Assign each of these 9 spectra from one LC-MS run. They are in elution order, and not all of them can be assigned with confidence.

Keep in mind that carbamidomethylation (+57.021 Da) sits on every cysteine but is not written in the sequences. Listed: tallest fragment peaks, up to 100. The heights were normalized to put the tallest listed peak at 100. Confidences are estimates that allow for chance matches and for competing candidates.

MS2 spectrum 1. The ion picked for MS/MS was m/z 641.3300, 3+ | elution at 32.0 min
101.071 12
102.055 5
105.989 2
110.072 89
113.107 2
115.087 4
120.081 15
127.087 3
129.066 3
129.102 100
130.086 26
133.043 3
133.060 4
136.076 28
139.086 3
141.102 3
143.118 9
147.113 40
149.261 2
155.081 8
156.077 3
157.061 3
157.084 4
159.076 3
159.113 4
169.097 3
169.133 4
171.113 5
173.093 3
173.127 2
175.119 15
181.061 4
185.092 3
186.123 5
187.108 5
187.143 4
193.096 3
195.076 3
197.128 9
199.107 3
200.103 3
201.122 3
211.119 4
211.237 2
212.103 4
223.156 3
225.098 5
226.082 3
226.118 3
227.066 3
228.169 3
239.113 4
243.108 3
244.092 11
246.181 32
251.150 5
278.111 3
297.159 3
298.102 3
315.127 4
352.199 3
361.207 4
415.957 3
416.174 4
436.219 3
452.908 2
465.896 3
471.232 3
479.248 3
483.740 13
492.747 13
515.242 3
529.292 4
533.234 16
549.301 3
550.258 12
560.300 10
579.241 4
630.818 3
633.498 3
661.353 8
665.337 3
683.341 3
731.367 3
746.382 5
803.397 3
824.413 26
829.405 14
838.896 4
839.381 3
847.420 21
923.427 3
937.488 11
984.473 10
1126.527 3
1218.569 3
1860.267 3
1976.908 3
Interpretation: KGSYNPVTHIYTAQDVK picked at isotope +1
Probability correct: 90%
Modified residues: none | Matched intensity: 74% | Organism: Homo sapiens
Assigned peaks:
101.071	imm Q
110.072	imm H
129.102	y1-H2O
130.086	y1-NH3
136.076	imm Y
147.113	y1
155.081	TA-H2O internal
169.097	b2-NH3
169.133	PV-CO internal
173.093	TA internal
173.127	VT-CO internal
186.123	b2
197.128	PV internal
200.103	AQ internal
201.122	VT internal
211.119	TH-CO internal
212.103	NP internal
223.156	HI-CO internal
228.169	y2-H2O
239.113	TH internal
244.092	QD internal
246.181	y2
251.150	HI internal
278.111	YN internal
315.127	AQD internal
352.199	THI internal
361.207	y3
416.174	TAQD internal
436.219	b4
483.740	b9-H2O++
492.747	b9++
533.234	b5-NH3
550.258	b5
560.300	y5
630.818	b11++
661.353	y6
746.382	b7
824.413	y7
829.405	b8-H2O
847.420	b8
937.488	y8
984.473	b9

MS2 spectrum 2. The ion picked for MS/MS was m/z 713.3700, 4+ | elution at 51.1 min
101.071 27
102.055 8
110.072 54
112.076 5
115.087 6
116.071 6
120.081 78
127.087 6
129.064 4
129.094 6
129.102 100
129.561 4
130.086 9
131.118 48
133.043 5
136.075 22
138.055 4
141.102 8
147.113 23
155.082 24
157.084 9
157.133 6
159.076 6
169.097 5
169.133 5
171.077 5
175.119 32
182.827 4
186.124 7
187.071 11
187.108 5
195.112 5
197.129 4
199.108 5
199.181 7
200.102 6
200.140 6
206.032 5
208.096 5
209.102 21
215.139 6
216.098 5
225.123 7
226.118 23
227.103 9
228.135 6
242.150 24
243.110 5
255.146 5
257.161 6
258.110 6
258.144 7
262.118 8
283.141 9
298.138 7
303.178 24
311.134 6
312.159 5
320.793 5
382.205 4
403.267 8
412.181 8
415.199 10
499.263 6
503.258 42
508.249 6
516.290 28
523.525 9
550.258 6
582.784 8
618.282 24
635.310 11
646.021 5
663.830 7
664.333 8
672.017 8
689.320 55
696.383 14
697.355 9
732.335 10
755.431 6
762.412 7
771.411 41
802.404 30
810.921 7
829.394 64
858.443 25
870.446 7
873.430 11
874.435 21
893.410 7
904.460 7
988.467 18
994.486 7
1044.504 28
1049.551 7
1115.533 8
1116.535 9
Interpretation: LQGEIAHVKKQCKN[Deamidated]VQDAIADAEQR
Probability correct: 45%
Other possibilities: LQGEIAHVKKQ[Deamidated]CKNVQDAIADAEQR 25%; LQGEIAHVKKQCKNVQDAIADAEQR picked at isotope +1 10%; LQGEIAHVKKQCKNVQ[Deamidated]DAIADAEQR 5%
Organism: Homo sapiens
Assigned peaks under the best match:
101.071	imm Q
102.055	imm E
110.072	imm H
133.043	imm C(cam)
175.119	y1
225.123	b2-NH3
242.150	b2
258.110	ADA internal
303.178	y2
415.199	y3-NH3
503.258	y4
550.258	y10-NH3++
618.282	y5
689.320	y6
802.404	y7
870.446	y23+++
988.467	y9
1116.535	y10

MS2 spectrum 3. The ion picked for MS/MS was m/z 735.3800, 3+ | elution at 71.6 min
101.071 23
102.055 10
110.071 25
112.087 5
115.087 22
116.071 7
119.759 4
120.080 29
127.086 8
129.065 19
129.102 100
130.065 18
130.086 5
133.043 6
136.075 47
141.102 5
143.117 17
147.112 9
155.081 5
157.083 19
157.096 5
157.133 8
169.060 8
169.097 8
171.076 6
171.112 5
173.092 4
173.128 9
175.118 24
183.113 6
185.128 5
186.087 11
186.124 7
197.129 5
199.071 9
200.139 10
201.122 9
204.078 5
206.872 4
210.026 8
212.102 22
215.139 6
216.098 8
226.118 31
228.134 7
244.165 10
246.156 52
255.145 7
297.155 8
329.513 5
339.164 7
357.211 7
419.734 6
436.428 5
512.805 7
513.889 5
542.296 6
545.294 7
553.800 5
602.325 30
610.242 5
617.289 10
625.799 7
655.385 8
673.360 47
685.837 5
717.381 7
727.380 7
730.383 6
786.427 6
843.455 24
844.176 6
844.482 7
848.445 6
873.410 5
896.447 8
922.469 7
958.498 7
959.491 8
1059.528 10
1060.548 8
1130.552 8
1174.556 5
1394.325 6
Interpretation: KEVKYEAPQ[Deamidated]ATDGLAGALDAR
Probability correct: 80%
Other possibilities: KEVKYEAPQATDGLAGALDAR picked at isotope +1 20%
Deamidation and a 13C precursor both add about 1 Da.
Organism: Homo sapiens
Assigned peaks under the best match:
102.055	imm E
112.087	imm R-NH3
136.075	imm Y
175.118	y1
246.156	y2
357.211	b3
545.294	y5
602.325	y6
673.360	y7
786.427	y8
843.455	y9
848.445	b7
922.469	b18++
958.498	y10
1059.528	y11
1130.552	y12

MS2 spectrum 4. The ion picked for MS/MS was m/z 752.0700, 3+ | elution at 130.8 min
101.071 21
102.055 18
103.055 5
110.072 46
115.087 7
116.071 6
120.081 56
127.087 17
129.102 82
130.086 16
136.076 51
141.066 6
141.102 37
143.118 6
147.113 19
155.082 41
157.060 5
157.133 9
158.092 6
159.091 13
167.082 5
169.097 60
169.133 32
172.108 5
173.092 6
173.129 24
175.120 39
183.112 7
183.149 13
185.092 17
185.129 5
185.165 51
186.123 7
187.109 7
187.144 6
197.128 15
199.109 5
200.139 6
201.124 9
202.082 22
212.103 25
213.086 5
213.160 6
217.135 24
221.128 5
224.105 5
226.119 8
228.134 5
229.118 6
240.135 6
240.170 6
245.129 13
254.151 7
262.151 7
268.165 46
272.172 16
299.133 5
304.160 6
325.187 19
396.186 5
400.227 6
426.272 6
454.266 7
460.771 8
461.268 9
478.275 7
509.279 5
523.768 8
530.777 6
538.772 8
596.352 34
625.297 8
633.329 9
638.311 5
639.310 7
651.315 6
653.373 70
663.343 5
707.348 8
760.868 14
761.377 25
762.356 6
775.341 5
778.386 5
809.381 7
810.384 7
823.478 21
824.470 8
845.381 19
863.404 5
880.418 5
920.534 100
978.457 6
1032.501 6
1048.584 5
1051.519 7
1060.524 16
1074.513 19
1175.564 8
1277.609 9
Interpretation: VSPGLPSPNLENGAPAVGPVQPR picked at isotope +1
Probability correct: 50%
Other possibilities: VSPGLPSPNLEN[Deamidated]GAPAVGPVQPR 30%; VSPGLPSPN[Deamidated]LENGAPAVGPVQPR 5%
Organism: Homo sapiens
Assigned peaks under the best match:
101.071	imm Q
102.055	imm E
158.092	y1-NH3
169.097	b2-H2O
175.120	y1
187.109	b2
226.119	GAP internal
228.134	AVG internal
240.135	APA internal
254.151	VGP internal
268.165	PGL internal
272.172	y2
299.133	SPN internal
325.187	PNL internal
396.186	PSPN internal
400.227	y3
426.272	a5
454.266	b5
460.771	y9++
461.268	y9++ iso1
596.352	y5
625.297	PNLENG internal
638.311	PSPNLE internal
639.310	PSPNLE internal iso1
653.373	y6
823.478	y8
920.534	y9
1048.584	y11

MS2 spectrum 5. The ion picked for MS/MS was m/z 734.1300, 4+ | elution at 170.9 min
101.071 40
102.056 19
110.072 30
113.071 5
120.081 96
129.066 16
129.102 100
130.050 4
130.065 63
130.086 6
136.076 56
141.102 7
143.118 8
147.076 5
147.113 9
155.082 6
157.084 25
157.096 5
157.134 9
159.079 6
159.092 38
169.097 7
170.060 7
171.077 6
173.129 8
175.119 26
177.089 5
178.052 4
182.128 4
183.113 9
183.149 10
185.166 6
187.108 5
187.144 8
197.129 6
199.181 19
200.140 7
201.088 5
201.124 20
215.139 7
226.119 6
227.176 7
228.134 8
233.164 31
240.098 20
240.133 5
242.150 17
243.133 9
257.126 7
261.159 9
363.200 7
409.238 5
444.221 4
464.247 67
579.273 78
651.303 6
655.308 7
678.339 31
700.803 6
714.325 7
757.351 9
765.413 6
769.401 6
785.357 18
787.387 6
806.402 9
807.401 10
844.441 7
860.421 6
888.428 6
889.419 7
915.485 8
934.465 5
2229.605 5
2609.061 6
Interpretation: FLEQQNQVLQ[Deamidated]TKWELLQQVDTSTR
Probability correct: 25%
Other possibilities: FLEQQN[Deamidated]QVLQTKWELLQQVDTSTR 20%; FLEQQNQ[Deamidated]VLQTKWELLQQVDTSTR 15%; FLEQQ[Deamidated]NQVLQTKWELLQQVDTSTR 10%
The peaks do not settle the modification site.
Assigned peaks under the best match:
101.071	imm Q
102.056	imm E
120.081	imm F
159.092	imm W
175.119	y1
233.164	a2
261.159	b2
363.200	y3
444.221	KWE internal
464.247	y4
579.273	y5
678.339	y6
806.402	y7
844.441	y14-NH3++
888.428	b7
934.465	y8

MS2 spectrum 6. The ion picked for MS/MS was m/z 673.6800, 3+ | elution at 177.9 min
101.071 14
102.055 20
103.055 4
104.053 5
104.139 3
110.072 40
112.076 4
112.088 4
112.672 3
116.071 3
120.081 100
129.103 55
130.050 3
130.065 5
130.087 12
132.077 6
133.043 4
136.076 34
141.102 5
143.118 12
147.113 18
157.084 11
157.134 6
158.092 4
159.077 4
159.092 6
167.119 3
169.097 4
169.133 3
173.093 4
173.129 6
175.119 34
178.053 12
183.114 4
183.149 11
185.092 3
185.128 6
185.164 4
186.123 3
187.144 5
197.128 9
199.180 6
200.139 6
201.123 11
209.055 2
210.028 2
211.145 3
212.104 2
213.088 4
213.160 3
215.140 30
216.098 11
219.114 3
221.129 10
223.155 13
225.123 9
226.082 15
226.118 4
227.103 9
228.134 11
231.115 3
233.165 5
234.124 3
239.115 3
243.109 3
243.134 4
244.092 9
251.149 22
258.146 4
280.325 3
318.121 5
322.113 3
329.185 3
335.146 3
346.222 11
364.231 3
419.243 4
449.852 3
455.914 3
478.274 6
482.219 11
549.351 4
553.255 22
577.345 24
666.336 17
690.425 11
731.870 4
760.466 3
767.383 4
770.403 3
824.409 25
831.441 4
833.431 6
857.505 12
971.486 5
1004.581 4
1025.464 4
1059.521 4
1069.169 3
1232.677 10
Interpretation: HLLNVINENFGTLAFCR picked at isotope +1
Probability correct: 75%
Other possibilities: HLLNVINEN[Deamidated]FGTLAFCR 10%; HLLNVIN[Deamidated]ENFGTLAFCR 5%
Organism: Homo sapiens
Assigned peaks under the best match:
102.055	imm E
110.072	imm H
112.088	imm R-NH3
120.081	imm F
133.043	imm C(cam)
158.092	y1-NH3
175.119	y1
223.155	a2
251.149	b2
318.121	y2-NH3
335.146	y2
346.222	b3-H2O
364.231	b3
478.274	b4
482.219	y3
549.351	a5
553.255	y4
577.345	b5
666.336	y5
690.425	b6
767.383	y6
824.409	y7
833.431	b15-H2O++
971.486	y8

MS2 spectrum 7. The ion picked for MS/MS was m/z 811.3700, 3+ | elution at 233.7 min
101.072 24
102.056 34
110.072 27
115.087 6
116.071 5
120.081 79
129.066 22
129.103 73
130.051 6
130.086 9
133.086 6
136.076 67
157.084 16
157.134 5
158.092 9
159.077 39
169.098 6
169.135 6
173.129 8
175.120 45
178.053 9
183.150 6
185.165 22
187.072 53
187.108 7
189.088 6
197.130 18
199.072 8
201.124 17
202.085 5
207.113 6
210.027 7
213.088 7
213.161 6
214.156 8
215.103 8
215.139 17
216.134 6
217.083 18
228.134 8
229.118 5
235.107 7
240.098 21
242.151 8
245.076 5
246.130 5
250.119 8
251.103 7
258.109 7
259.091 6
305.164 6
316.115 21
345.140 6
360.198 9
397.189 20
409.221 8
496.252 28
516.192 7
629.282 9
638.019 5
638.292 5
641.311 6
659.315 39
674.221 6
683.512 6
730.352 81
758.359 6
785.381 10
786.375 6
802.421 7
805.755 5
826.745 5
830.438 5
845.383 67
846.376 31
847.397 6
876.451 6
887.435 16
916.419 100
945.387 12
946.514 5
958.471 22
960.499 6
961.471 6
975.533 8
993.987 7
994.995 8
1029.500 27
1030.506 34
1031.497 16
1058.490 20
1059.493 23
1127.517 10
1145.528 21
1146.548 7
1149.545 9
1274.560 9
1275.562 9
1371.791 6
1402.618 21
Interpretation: DAEEALRCLSEQIADAYSSFR picked at isotope +1
Probability correct: 90%
Modified residues: only the fixed ones | Matched intensity: 67% | Organism: Homo sapiens
Assigned peaks:
101.072	imm Q
102.056	imm E
120.081	imm F
136.076	imm Y
158.092	y1-NH3
159.077	a2
173.129	LS-CO internal
175.120	y1
187.072	b2
189.088	SE-CO internal
199.072	SE-H2O internal
201.124	LS internal
207.113	AY-CO internal
214.156	QI-CO internal
217.083	SE internal
235.107	AY internal
240.098	EQ-H2O internal
242.151	QI internal
251.103	YS internal
258.109	EQ internal
259.091	EE internal
305.164	y2-NH3
316.115	b3
345.140	SEQ internal
409.221	y3
496.252	y4
516.192	b5
629.282	b6
641.311	y5-H2O
659.315	y5
730.352	y6
758.359	b13++
785.381	b7
845.383	y7
916.419	y8
958.471	y16++
993.987	y17++
1029.500	y9
1030.506	a9
1058.490	b9
1059.493	b9 iso1
1127.517	b10-H2O
1145.528	b10
1149.545	y20-H2O++
1274.560	b11
1275.562	b11 iso1
1402.618	b12

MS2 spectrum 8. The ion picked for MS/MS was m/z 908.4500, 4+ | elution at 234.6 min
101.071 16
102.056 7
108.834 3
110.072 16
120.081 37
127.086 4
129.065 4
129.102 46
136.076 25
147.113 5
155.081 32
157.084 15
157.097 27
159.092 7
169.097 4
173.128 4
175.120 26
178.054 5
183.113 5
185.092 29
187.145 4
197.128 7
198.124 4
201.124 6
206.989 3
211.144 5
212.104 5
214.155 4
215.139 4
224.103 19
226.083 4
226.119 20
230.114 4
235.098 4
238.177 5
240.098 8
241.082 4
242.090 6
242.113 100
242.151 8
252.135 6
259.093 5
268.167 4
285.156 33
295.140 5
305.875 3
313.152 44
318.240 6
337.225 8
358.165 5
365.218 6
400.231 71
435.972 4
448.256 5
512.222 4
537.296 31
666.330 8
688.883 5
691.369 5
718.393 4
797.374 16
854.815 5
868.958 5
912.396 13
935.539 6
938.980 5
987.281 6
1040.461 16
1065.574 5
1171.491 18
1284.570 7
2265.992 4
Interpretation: SPGAPGPLTLKEVEELEQ[Deamidated]LTQQLMQDMEHPQR
Probability correct: 65%
Other possibilities: SPGAPGPLTLKEVEELEQLTQ[Deamidated]QLMQDMEHPQR 10%; SPGAPGPLTLKEVEELEQLTQQ[Deamidated]LMQDMEHPQR 10%
The peaks do not settle the modification site.
Organism: Homo sapiens
Assigned peaks under the best match:
101.071	imm Q
102.056	imm E
110.072	imm H
127.086	PG-CO internal
129.065	GA internal
155.081	PG internal
157.097	a2
169.097	AP internal
175.120	y1
185.092	b2
187.145	LT-CO internal
197.128	LT-H2O internal
198.124	PQ-CO internal
211.144	PL internal
212.104	TQ-H2O internal
214.155	QL-CO internal
215.139	LT internal
224.103	b3-H2O
226.119	PQ internal
230.114	TQ internal
241.082	EE-H2O internal
242.113	b3
242.151	QL internal
252.135	PGP internal
259.093	EE internal
268.167	GPL internal
285.156	a4
295.140	b4-H2O
313.152	b4
365.218	PGPL internal
400.231	y3
512.222	y8-NH3++
537.296	y4
666.330	y5
688.883	b14++
797.374	y6
912.396	y7
938.980	b18++
1040.461	y8
1171.491	y9
1284.570	y10

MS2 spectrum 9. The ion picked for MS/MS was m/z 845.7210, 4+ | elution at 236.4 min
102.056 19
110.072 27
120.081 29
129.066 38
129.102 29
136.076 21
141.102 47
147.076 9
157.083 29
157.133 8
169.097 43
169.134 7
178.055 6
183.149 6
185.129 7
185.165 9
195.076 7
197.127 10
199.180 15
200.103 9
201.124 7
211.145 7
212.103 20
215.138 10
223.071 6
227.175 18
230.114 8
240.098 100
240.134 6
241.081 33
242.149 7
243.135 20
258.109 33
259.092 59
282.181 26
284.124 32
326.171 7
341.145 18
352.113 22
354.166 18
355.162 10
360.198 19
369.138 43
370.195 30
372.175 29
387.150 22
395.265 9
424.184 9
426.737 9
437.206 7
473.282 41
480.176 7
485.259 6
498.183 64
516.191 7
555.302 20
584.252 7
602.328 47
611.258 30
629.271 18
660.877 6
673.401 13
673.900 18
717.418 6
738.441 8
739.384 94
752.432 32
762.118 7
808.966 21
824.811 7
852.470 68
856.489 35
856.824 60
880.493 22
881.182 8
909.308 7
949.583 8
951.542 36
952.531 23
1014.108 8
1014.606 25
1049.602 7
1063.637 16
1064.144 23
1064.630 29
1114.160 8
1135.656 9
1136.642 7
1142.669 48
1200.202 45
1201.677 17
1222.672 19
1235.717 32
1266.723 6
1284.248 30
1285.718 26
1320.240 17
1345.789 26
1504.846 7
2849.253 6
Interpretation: EQEELLAPADGTVELVRALPLALVLHELGAGR
Probability correct: 99%
Modified residues: none | Matched intensity: 75% | Organism: Homo sapiens
Assigned peaks:
102.056	a1
110.072	imm H
129.066	GA internal
141.102	AP-CO internal
157.133	LA-CO internal
169.097	AP internal
183.149	LP-CO internal
185.129	LA internal
199.180	LL-CO internal
201.124	TV internal
211.145	LP internal
215.138	EL-CO internal
227.175	LL internal
230.114	a2
240.098	b2-H2O
240.134	APA internal
241.081	b2-NH3
242.149	LGA internal
243.135	EL internal
258.109	b2
259.092	EE internal
282.181	LAP internal
284.124	PAD internal
341.145	PADG internal
354.166	EEL-H2O internal
355.162	APAD internal
360.198	y4
369.138	b3-H2O
370.195	y7++
372.175	EEL internal
387.150	b3
395.265	LLAP internal
426.737	y8++
473.282	y5
485.259	EELL internal
498.183	b4-H2O
516.191	b4
602.328	y6
611.258	b5-H2O
629.271	b5
673.401	y13++
673.900	y13++ iso1
739.384	y7
762.118	y22+++
852.470	y8
856.489	y25+++
856.824	y25+++ iso1
949.583	y18++
951.542	y9
1014.108	y19++
1063.637	y20++
1064.144	y20++ iso1
1064.630	y10
1114.160	y21++
1135.656	y11
1142.669	y22++
1200.202	y23++
1235.717	y24++
1284.248	y25++
1345.789	y13

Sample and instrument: In terms of species, the sample is from Homo sapiens. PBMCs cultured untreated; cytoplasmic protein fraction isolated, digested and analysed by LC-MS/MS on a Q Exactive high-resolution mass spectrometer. Enzyme: trypsin. Fragment ions were generated by HCD.